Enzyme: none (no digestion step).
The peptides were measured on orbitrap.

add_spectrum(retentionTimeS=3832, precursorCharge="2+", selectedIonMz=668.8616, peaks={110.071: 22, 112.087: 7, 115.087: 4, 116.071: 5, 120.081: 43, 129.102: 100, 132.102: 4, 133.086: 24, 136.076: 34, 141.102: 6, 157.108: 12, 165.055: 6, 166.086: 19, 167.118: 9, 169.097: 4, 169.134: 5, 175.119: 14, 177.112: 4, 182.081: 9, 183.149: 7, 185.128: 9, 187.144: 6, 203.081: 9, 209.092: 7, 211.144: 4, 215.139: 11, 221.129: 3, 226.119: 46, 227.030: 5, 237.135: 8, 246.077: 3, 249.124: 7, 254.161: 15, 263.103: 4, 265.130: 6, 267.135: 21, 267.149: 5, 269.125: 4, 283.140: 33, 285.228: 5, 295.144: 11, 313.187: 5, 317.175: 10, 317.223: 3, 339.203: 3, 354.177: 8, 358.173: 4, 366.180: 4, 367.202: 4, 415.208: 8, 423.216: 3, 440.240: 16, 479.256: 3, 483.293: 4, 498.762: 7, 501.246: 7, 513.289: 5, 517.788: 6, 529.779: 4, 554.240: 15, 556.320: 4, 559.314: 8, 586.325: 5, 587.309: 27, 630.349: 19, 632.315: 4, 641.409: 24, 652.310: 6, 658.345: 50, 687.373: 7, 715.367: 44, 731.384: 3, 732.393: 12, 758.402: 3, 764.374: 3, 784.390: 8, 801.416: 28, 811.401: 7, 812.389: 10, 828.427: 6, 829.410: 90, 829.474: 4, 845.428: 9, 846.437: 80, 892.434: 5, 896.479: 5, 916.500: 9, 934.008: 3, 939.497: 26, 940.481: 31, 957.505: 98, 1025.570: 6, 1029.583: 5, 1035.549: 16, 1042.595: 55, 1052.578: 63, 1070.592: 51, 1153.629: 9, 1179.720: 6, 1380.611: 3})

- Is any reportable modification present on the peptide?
  The answer is no.

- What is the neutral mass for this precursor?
  By the relation M = (m/z − 1.00728) × 2, M is 1335.709 Da.

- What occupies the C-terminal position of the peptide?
  Phenylalanine (F).

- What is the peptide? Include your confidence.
  * RPWFAGNKITF, confident, 99%

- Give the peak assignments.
  957.505 b8
829.410 b7
1052.578 b9-H2O
1042.595 a9
1070.592 b9
658.345 b5
715.367 b6
120.081 Imm-F
940.481 b8-NH3
801.416 a7
587.309 b4
939.497 b8-H2O
267.135 y2
166.086 y1
630.349 a5
440.240 b3
254.161 b2
215.139 internal-IT
812.389 b7-NH3
1153.629 b10-H2O
237.135 b2-NH3
559.314 a4
415.208 b7++
249.124 y2-H2O
687.373 a6
811.401 b7-H2O
112.087 Imm-R-NH3
187.144 internal-IT-CO
586.325 b10++
367.202 y7-NH3++
423.216 b3-NH3
479.256 b8++

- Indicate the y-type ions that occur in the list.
  y1 and y2.

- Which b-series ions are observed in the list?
  b2, b3, b4, b5, b6, b7, b8, b9 and b10.

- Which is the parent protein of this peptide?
  Glutathione S-transferase Mu 1 (GSTM1, P09488), residues 145 to 155.

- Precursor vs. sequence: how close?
  Referenced to the computed m/z of 668.8617, the error is -0.1 ppm.